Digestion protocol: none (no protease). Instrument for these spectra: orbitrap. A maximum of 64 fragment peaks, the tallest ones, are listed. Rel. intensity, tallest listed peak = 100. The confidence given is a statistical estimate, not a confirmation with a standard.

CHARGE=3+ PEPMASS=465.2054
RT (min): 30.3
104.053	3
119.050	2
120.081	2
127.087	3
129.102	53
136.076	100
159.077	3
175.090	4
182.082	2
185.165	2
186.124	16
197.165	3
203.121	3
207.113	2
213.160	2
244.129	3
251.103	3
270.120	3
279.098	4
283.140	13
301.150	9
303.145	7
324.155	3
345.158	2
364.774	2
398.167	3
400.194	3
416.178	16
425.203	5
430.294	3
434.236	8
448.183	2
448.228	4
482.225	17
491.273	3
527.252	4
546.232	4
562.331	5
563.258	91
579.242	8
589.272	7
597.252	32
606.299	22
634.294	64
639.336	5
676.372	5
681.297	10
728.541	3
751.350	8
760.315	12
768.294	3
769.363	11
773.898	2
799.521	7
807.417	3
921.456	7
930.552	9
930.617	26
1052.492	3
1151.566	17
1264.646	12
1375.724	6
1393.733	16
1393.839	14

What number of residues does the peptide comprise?
11 residues.

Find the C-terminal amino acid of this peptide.
Y, that is, tyrosine.

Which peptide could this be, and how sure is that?
YRQDAYDGKDY
Reliability: confident

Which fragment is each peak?
136.076 → imm. Y
182.082 → y1
186.124 → internal-GK
244.129 → internal-KD
279.098 → y2-H2O
301.150 → internal-DGK
303.145 → b2-NH3
400.194 → internal-RQD
416.178 → y7(2+)
425.203 → y3
448.183 → b7-NH3(2+)
448.228 → b3
482.225 → y4
546.232 → b4-NH3
563.258 → b4
579.242 → y5-H2O
597.252 → y5
606.299 → a5
634.294 → b5
760.315 → y6

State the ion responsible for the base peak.
The ion observed at m/z 136.076 is imm. Y. It represents the immonium ion of tyrosine.

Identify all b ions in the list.
b3, b4 and b5.